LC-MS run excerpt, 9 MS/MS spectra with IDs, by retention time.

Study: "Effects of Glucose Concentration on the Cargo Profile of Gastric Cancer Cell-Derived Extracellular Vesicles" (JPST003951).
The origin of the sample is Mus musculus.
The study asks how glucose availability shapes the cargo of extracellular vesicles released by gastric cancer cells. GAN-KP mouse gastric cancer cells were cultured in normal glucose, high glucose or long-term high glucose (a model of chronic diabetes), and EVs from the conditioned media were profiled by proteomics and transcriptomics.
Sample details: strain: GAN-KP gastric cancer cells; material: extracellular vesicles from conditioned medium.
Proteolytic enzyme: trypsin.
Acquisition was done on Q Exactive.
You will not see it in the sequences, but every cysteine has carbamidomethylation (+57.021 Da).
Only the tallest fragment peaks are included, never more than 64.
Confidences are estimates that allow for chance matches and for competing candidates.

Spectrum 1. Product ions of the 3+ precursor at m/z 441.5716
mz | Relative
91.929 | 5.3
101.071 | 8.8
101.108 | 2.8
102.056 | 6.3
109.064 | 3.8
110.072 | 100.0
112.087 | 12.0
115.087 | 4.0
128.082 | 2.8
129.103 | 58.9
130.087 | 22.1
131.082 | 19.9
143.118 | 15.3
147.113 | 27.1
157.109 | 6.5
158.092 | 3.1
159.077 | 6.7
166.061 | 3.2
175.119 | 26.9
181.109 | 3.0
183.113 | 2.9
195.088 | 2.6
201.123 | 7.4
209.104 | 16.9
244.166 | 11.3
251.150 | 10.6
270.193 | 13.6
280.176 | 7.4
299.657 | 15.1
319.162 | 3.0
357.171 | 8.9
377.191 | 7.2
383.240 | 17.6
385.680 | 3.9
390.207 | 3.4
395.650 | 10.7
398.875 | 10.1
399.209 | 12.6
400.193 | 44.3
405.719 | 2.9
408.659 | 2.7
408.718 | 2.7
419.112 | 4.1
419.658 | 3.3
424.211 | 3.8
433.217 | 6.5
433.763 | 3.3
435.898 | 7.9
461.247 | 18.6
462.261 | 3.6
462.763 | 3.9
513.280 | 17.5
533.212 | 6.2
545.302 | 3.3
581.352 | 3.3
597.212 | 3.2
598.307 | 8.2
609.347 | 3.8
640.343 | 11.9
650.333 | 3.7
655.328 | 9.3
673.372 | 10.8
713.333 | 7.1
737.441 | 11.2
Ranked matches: {"RQDLHQQNRK": "90%"}
PTMs: none; Theoretical neutral mass: 1321.6963 Da; Mass error: -2.5 ppm; Bond coverage: 4 of 9; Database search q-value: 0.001
Fragment annotation:
mz,ion
147.113,y1
673.372,y5
405.719,y6^2
462.261,y7^2
400.193,b3
513.280,b4
650.333,b5
129.103,y1-H2O
130.087,y1-NH3
435.898,precursor-NH3^3
399.209,int QNR
101.071,imm Q
101.108,imm K
110.072,imm H
112.087,imm R-NH3
462.763,y7^2 13C

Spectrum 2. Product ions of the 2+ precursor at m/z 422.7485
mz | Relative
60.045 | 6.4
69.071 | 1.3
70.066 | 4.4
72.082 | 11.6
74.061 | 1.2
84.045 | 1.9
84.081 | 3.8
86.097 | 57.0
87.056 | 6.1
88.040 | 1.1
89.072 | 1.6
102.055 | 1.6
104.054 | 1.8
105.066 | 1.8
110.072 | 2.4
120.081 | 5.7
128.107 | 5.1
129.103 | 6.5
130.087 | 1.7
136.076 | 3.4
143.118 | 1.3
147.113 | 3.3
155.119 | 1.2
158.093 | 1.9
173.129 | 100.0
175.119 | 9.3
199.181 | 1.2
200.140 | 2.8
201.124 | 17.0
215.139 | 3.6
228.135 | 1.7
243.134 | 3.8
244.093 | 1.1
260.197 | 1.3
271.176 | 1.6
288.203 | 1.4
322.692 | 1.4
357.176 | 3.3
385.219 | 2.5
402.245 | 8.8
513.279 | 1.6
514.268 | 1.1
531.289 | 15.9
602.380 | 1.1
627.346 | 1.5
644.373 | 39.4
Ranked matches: {"SILGTTPR": "90%"}
PTMs: none; Theoretical neutral mass: 843.4814 Da; Mass error: +1.2 ppm; Bond coverage: 3 of 7; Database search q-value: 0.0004; Protein match: Myb-related protein A (Mybl1, P51960); Position in protein: 546-553; Organism: Mus musculus
Fragment annotation:
mz,ion
175.119,y1
531.289,y5
644.373,y6
322.692,y6^2
201.124,b2
158.093,y1-NH3
513.279,y5-H2O
514.268,y5-NH3
627.346,y6-NH3
60.045,a1
173.129,a2
357.176,int GTTP
70.066,imm P
74.061,imm T
86.097,imm L/I

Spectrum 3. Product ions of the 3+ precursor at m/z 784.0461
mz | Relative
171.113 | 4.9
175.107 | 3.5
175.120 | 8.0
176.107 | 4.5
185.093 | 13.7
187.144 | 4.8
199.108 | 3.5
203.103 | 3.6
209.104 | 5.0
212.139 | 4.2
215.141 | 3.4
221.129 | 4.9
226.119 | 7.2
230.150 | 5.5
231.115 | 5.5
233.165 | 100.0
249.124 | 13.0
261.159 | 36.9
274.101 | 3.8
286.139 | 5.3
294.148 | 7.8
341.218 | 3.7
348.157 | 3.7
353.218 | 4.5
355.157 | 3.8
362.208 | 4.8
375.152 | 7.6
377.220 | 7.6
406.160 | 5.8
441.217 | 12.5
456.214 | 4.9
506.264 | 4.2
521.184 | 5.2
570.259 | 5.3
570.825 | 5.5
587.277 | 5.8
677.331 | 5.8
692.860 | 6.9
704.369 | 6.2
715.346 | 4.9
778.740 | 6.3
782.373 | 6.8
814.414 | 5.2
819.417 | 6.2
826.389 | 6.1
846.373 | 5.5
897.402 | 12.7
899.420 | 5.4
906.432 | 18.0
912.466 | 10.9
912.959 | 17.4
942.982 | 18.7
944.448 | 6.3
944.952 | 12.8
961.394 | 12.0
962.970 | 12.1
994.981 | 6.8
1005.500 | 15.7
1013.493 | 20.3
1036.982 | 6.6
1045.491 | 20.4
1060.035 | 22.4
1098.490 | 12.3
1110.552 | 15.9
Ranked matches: {"IFTTGDVNKDGKLDFEEFM(+15.99)K": "90%"}
PTMs: oxidation on M19; Theoretical neutral mass: 2349.1199 Da; Mass error: -1.4 ppm; Bond coverage: 8 of 19; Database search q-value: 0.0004; Protein match: Mitochondrial adenyl nucleotide antiporter SLC25A24 (Slc25a24, Q8BMD8); Position in protein: 63-82; Organism: Mus musculus
Fragment annotation:
mz,ion
294.148,y2
441.217,y3
570.259,y4
846.373,y6
961.394,y7
944.448,y16^2
994.981,y17^2
1045.491,y18^2
261.159,b2
362.208,b3
230.150,y2-CH4SO
377.220,y3-CH4SO
506.264,y4-CH4SO
782.373,y6-CH4SO
897.402,y7-CH4SO
962.970,y17-CH4SO^2
1013.493,y18-CH4SO^2
1036.982,y18-NH3^2
233.165,a2
274.101,int TGD
375.152,int TTGD
406.160,int FEE
944.952,y16^2 13C

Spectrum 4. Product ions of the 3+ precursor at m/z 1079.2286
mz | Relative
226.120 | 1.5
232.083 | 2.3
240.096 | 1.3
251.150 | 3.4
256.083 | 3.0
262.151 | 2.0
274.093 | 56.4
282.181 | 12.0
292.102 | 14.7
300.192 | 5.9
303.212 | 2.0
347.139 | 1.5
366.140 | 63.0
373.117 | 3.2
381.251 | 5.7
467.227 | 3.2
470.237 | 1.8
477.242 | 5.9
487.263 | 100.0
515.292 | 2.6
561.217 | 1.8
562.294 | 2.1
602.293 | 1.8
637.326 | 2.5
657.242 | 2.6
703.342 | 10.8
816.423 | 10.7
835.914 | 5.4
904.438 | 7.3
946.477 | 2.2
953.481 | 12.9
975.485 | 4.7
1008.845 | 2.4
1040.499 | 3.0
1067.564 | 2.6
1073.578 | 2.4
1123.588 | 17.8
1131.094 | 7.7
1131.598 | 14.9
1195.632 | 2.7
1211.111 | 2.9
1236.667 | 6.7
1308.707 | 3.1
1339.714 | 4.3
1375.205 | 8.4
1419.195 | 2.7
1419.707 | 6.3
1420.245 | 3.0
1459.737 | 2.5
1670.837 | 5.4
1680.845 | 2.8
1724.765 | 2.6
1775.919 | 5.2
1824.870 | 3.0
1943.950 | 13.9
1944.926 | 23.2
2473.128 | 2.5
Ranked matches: {"VLSVCSSNKPAIVEAGGMQALGLHLTDPSQR": "90%"}
PTMs: only the fixed ones; Theoretical neutral mass: 3234.6489 Da; Mass error: +4.6 ppm; Bond coverage: 11 of 30; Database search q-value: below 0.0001; Protein match: Catenin beta-1 (Ctnnb1, Q02248); Position in protein: 346-376; Organism: Mus musculus
Fragment annotation:
mz,ion
487.263,y4
602.293,y5
703.342,y6
816.423,y7
953.481,y8
477.242,y8^2
1123.588,y10
562.294,y10^2
1236.667,y11
1680.845,y16
1131.094,y22^2
1419.195,y27^2
300.192,b3
975.485,b9
1375.205,b27^2
470.237,y4-NH3
1073.578,y21-H2O^2
1459.737,y28-H2O^2
282.181,b3-H2O
381.251,b4-H2O
1308.707,b26-H2O^2
251.150,int LH
347.139,int SVC
467.227,int HLTD
1131.598,y22^2 13C
1419.707,y27^2 13C

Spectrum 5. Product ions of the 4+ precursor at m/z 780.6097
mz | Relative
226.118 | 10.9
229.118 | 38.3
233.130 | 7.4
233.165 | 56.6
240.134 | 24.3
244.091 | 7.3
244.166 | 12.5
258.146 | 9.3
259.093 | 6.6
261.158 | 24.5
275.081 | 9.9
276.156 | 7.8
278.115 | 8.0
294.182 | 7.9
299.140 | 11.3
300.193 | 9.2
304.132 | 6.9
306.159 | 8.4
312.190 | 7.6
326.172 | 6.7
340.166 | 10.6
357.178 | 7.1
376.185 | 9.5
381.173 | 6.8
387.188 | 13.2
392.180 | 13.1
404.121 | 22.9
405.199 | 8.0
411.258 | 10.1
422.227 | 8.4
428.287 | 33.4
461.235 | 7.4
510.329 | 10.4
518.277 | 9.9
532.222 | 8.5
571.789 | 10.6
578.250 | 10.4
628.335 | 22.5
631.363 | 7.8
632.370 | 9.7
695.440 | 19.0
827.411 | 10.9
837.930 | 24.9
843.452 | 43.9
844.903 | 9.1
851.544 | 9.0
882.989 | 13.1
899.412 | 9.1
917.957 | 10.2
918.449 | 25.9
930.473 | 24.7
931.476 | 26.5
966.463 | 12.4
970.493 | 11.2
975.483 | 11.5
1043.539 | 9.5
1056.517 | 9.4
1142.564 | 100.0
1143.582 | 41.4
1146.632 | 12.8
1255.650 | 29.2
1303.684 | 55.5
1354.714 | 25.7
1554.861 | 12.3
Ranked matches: {"DIYYNNMEEICGGEKPYLSPDILEEK": "90%"}
PTMs: only the fixed ones; Theoretical neutral mass: 3118.4151 Da; Mass error: -1.7 ppm; Bond coverage: 11 of 25; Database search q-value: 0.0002; Protein match: Atlastin-3 (Atl3, Q91YH5); Position in protein: 361-386; Organism: Mus musculus
Fragment annotation:
mz,ion
276.156,y2
405.199,y3
518.277,y4
631.363,y5
843.452,y7
422.227,y7^2
930.473,y8
1303.684,y11
837.930,y15^2
917.957,y16^2
229.118,b2
392.180,b3
258.146,y2-H2O
387.188,y3-H2O
244.091,int GGE
275.081,int CGG
326.172,int PDI
404.121,int CGGE
931.476,y8 13C

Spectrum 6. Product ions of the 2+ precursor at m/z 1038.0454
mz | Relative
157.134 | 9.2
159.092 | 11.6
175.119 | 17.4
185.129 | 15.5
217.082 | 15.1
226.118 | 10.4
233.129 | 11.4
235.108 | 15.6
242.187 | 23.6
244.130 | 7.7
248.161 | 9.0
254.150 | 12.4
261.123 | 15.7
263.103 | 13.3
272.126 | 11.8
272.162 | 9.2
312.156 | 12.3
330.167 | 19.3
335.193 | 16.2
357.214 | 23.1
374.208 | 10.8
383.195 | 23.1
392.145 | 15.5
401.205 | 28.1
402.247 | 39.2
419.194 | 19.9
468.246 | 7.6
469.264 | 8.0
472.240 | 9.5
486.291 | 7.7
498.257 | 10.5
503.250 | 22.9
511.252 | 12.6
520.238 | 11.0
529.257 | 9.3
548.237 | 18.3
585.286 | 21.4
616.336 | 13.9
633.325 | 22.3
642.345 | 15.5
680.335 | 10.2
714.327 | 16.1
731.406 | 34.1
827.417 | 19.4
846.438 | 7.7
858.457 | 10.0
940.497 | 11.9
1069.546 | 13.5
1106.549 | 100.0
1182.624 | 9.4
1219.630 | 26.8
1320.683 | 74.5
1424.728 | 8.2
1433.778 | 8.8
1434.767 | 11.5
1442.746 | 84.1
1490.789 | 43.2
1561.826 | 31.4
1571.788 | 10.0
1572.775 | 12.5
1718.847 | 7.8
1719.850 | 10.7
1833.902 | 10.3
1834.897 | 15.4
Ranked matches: {"LKDFEPYLEILESYSTK": "90%"}
PTMs: none; Theoretical neutral mass: 2074.0510 Da; Mass error: +12.1 ppm; Bond coverage: 13 of 16; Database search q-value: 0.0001; Protein match: Sphingosine-1-phosphate lyase 1 (Sgpl1, Q8R0X7); Position in protein: 9-25; Organism: Mus musculus
Fragment annotation:
mz,ion
248.161,y2
335.193,y3
498.257,y4
585.286,y5
714.327,y6
827.417,y7
940.497,y8
1069.546,y9
1182.624,y10
1442.746,y12
1571.788,y13
1718.847,y14
242.187,b2
357.214,b3
633.325,b5
1490.789,b12
1424.728,y12-H2O
312.156,int LES-H2O
330.167,int LES
374.208,int PYL
392.145,int DFE
503.250,int EPYL
520.238,int KDFE
616.336,int PYLEI
1719.850,y14 13C
Another precursor seems to contribute: ALSEIAGITLPYDTLDQVR, charge 2, m/z 1038.07; its peaks: y1 175.119, b2 185.129, b3 272.162, b4 401.205, y3 402.247, b7 642.345, y6 731.406, y7 846.438, y9 1106.549, y10 1219.630, y11 1320.683, y14 1561.826

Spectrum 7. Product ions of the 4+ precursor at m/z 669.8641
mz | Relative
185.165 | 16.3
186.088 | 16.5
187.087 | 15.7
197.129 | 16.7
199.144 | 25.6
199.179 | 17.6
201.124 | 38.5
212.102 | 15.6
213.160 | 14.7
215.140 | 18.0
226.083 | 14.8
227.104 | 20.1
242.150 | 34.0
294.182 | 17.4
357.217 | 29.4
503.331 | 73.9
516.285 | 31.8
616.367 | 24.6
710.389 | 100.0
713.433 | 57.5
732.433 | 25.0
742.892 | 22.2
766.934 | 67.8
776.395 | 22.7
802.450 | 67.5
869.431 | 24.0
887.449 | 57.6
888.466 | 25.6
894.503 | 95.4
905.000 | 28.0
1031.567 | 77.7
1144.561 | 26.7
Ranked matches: {"KIDNVETSWALGAIFHYIDSLKR": "90%"}
PTMs: none; Theoretical neutral mass: 2675.4071 Da; Mass error: +7.5 ppm; Bond coverage: 8 of 22; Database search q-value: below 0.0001; Protein match: Ectonucleoside triphosphate diphosphohydrolase 6 (Entpd6, Q3U0P5); Position in protein: 427-449; Organism: Mus musculus
Fragment annotation:
mz,ion
503.331,y4
894.503,y7
1031.567,y8
516.285,y8^2
710.389,y12^2
766.934,y13^2
802.450,y14^2
357.217,b3
887.449,b8
1144.561,b10
713.433,y6-H2O
869.431,b8-H2O
201.124,int SL
242.150,int ALG

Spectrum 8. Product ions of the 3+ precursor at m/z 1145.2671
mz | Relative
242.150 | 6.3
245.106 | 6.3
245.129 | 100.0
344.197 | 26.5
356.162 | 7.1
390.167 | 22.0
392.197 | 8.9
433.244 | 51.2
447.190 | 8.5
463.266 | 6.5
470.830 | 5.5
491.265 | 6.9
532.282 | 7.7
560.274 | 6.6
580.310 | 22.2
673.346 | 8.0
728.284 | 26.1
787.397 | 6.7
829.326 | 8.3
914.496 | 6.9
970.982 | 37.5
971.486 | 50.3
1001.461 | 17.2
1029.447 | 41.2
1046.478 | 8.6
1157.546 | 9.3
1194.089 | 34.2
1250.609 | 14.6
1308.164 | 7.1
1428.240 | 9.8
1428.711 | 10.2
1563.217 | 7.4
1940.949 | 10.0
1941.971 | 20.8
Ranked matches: {"(-17.03)-QSREEDTSLKLENLSLNPYEGLLLQFPFVA": "90%"}
PTMs: cyclisation to pyroglutamate on the N-terminus; Theoretical neutral mass: 3432.7453 Da; Mass error: +9.9 ppm; Bond coverage: 9 of 29; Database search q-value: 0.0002; Protein match: Amino acid transporter heavy chain SLC3A2 (Slc3a2, P10852); Position in protein: 497-526; Organism: Mus musculus
Fragment annotation:
mz,ion
433.244,y4
580.310,y5
728.284,b6
829.326,b7
1029.447,b9
1157.546,b10
1940.949,b17
970.982,b17^2
1194.089,b21^2
1250.609,b22^2
242.150,int LQ
245.129,int FP
344.197,int PFV
390.167,int PYE
392.197,int FPF
447.190,int PYEG
491.265,int FPFV
560.274,int PYEGL
971.486,b17^2 13C

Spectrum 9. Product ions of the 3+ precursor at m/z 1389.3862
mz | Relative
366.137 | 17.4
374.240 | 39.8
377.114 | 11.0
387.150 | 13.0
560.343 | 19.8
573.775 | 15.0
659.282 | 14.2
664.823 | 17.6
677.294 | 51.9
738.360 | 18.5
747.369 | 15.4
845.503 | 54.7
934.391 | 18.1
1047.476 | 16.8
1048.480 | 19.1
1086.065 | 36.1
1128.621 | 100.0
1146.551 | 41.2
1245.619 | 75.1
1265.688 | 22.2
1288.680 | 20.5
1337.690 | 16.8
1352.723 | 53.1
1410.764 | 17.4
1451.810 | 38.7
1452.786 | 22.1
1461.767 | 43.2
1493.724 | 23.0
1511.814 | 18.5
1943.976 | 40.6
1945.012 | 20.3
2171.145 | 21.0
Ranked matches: {"SECTKAEQLVVTFVAGYIAGVFCAIVSHPADSVVSVLNK": "90%"}
PTMs: only the fixed ones; Theoretical neutral mass: 4165.1228 Da; Mass error: +3.4 ppm; Bond coverage: 15 of 38; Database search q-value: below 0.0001; Protein match: Solute carrier family 25 member 3 (Slc25a3, Q8VEM8); Position in protein: 250-288; Organism: Mus musculus
Fragment annotation:
mz,ion
374.240,y3
560.343,y5
845.503,y8
1128.621,y11
1265.688,y12
1352.723,y13
1451.810,y14
1410.764,y27^2
377.114,b3
677.294,b6
934.391,b8
1047.476,b9
1146.551,b10
573.775,b10^2
1245.619,b11
1493.724,b13
747.369,b13^2
659.282,b6-H2O
664.823,b12-H2O^2
738.360,b13-H2O^2
1945.012,b37-NH3^2
1048.480,b9 13C